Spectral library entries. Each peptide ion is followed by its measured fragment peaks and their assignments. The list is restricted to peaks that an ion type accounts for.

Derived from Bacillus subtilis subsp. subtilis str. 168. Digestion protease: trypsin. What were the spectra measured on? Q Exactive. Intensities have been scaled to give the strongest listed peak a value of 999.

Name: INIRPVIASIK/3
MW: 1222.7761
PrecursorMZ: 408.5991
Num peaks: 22
129.10 291 y1-H2O
130.09 353 y1-NH3
147.11 499 y1
200.14 79 a2
211.11 20 b2-NH3
213.16 30 internal VI
228.13 91 b2
242.19 37 y2-H2O
249.16 59 b4++
260.20 105 y2
347.23 106 y3
384.24 38 internal NIR
418.27 148 y4
442.29 26 y8++
531.35 50 y5
693.44 76 b6
727.47 53 y7
936.60 163 a9
964.61 24 b9
996.66 333 y9
1093.67 242 y10-NH3
1110.70 999 y10
P(correct): 99%